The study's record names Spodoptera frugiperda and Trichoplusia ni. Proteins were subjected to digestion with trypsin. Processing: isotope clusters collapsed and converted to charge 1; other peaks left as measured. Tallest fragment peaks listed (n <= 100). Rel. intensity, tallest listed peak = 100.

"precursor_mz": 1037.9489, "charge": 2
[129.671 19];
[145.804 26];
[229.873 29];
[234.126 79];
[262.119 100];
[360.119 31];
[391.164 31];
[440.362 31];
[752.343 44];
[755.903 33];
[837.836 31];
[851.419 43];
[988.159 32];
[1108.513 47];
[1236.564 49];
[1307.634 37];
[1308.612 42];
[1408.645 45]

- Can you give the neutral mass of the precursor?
  First m/z − 1.00728, then × 2: 2073.883 Da.

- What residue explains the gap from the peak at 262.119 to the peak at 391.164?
  Gap 129.045: glutamate (E), residue mass 129.043.

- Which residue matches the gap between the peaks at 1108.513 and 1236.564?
  The two peaks differ by 128.051; this matches glutamine (Q), residue mass 128.059.

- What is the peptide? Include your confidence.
  1. NFEEM[+15.9949]TAQEQVEEEAFK - 99%

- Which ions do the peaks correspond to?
  y6 = 752.34, y7 = 851.42, y9 = 1108.51, y10 = 1236.56, y11 = 1307.63, y12 = 1408.65, b2 = 262.12, b3 = 391.16, a2 = 234.13

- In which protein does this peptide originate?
  Serine/threonine-protein kinase RIO1 (LOC113497136, A0A7E5VVH7, Trichoplusia ni), residues 378 to 394.